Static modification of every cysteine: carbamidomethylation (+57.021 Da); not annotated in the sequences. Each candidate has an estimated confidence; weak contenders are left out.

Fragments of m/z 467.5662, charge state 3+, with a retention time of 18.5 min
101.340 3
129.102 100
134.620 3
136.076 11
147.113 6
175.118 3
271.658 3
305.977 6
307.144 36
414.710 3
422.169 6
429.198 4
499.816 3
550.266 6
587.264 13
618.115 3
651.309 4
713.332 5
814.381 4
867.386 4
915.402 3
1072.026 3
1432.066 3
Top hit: VKGSNTTYKDCK
Assignment confidence: 0.99
Modifications: only the fixed ones
Chemical formula: C58H97N17O21S
Matched intensity: 81%
Bond coverage: 8 of 11
Order not shown by the fragments: G3-T6
Matched peaks:
  129.102 y(1)-H2O
  307.144 y(2)
  587.264 y(10)^2
  136.076 Imm-Y
  147.113 y(1)
  422.169 y(3)
  550.266 y(4)
  713.332 y(5)
  651.309 y(11)^2
  814.381 y(6)

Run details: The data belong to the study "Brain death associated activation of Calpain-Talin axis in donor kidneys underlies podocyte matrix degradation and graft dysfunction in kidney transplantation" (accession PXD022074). The origin of the sample is Homo sapiens. Conditions of this sample: run type: fraction series; material: kidney cortex biopsy, pooled; fraction: gel slice 23. The digest was prepared with trypsin. Instrument of acquisition: Q Exactive HF.